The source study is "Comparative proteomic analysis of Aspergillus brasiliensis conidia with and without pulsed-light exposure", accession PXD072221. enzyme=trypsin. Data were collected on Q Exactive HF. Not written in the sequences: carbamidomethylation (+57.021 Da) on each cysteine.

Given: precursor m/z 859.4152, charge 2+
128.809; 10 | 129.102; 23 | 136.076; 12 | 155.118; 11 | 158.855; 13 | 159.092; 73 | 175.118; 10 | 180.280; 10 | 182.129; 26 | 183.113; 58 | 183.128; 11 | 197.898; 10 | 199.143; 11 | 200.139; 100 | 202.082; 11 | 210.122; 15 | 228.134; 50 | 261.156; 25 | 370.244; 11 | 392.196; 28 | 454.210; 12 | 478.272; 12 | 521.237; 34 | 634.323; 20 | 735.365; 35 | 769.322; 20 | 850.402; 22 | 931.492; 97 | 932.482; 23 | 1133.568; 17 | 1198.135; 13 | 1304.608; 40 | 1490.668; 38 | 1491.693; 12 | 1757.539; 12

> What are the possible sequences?
QVWGNSDPVTLEMNK
Confidence: near certain, 99%

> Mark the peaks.
y1-H2O 129.102
Imm-W 159.092
a2 200.139
NS internal 202.082
b2-H2O 210.122
b2 228.134
y2 261.156
y3 392.196
b4-NH3 454.210
y4 521.237
y5 634.323
y6 735.365
b7-H2O 769.322
precursor-H2O^2 850.402
y8 931.492
y12 1304.608

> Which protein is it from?
Nephrocystin 3-like N-terminal domain-containing protein (ASPBRDRAFT_162737, A0A1L9U5M6), residues 1844 to 1858.

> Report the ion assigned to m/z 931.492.
The identity of the m/z 931.492 peak is y8: the last 8 residues (PVTLEMNK), charge 1+.

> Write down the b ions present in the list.
b2.